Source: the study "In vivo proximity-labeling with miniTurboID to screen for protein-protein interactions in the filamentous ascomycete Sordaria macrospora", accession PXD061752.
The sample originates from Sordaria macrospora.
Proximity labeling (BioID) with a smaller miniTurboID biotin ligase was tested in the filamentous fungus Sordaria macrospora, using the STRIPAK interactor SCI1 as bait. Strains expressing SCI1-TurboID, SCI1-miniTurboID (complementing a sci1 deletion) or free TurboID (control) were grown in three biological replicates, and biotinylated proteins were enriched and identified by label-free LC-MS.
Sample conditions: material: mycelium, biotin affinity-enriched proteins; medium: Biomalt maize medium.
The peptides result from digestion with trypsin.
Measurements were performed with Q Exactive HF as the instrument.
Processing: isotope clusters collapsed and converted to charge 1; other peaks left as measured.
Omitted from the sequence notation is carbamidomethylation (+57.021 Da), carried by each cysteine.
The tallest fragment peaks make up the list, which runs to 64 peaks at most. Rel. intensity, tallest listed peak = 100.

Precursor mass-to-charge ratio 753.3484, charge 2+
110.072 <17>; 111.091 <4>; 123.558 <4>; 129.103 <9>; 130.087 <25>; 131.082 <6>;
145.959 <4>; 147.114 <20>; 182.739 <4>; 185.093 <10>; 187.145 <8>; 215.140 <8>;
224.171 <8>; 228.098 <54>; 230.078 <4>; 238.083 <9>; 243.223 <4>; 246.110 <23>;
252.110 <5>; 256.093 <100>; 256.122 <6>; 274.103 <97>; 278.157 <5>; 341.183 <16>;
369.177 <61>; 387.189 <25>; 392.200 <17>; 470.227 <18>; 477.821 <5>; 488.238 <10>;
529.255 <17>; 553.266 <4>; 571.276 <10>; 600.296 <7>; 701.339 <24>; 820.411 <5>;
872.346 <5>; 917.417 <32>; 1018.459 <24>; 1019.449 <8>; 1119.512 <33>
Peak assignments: 110.072: imm H; 129.103: y(1)-H2O; 130.087: y(1)-NH3; 147.114: y(1); 187.145: internal TL-CO; 215.140: internal TL; 246.110: a(3); 252.110: internal HN; 256.093: b(3)-H2O; 274.103: b(3); 278.157: y(2); 369.177: b(4)-H2O; 387.189: b(4); 392.200: y(3); 470.227: b(5)-H2O; 488.238: b(5); 529.255: y(4); 571.276: b(6)-H2O; 600.296: y(5); 701.339: y(6); 917.417: y(8); 1018.459: y(9); 1119.512: y(10)
Leading candidate: (+27.99)-SGTLTTSETAHNMK
P(correct): 85%
Molecular formula: C60H100N18O25S | Backbone bonds with an ion: 10 of 13 | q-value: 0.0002 | Organism: Sordaria macrospora | Neutral mass: 1504.682 Da | Order not fixed by the main ion series: S1-T3, S7-E8